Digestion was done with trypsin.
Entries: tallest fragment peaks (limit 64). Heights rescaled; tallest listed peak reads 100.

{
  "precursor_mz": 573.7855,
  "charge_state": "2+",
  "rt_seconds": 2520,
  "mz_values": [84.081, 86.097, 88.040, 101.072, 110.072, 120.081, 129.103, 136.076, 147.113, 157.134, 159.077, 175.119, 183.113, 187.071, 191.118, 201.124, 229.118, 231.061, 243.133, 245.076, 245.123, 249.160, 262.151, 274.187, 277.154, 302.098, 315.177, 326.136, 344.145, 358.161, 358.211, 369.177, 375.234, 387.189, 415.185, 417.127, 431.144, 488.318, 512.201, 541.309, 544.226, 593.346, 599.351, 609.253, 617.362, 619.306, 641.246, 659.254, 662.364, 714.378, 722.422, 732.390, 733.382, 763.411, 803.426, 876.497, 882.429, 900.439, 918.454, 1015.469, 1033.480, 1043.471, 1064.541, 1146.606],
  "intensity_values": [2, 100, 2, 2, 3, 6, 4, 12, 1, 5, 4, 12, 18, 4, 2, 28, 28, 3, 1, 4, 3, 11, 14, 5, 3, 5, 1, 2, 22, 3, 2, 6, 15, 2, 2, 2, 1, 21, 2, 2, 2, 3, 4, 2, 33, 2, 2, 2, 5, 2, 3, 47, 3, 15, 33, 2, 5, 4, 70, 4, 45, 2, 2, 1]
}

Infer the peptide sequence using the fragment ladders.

Charge 2+ and m/z 573.7855 put the neutral mass of the precursor at 1145.556 Da.

y series from the C-terminal end, starting value H2O + H+ (19.018):
y1 175.119: +156.101 = R
y2 262.151: +87.032 = S
y3 375.234: +113.083 = L/I
y4 488.318: +113.084 = L/I
y5 617.362: +129.044 = E
y6 732.390: +115.028 = D
y7 803.426: +71.036 = A
y8 918.454: +115.028 = D
y9 1033.480: +115.026 = D
From the final y ion to the full peptide (MH+): 113.08 = L/I

Stepping through the b ions from the N-terminus, beginning from a proton (1.007):
b2 229.118: +228.111 = a gap (could be D + L/I, or E + V, or M + P, in either order)
b3 344.145: +115.027 = D
b4 415.185: +71.040 = A
b6 659.254: +244.069 = a gap (could be D + E, or M(+15.99) + P, in either order)

Peptide matched to the spectrum: LDDADELLSR, computed mass 1145.556 Da. These steps cannot tell L from I.

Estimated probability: 99%
Peak assignments:
175.119 y1
262.151 y2
375.234 y3
488.318 y4
617.362 y5
732.390 y6
803.426 y7
918.454 y8
1033.480 y9
229.118 b2
344.145 b3
415.185 b4
659.254 b6
245.123 y2-NH3
358.211 y3-NH3
599.351 y5-H2O
714.378 y6-H2O
900.439 y8-H2O
1015.469 y9-H2O
326.136 b3-H2O
512.201 b5-H2O
641.246 b6-H2O
201.124 a2
387.189 a4
159.077 int(DA-CO)
187.071 int(DA)
231.061 int(DD)
243.133 int(EL)
245.076 int(DE)
302.098 int(DDA)
358.161 int(DEL)
417.127 int(DDAD)
431.144 int(DADE)
86.097 L/I immonium
88.040 D immonium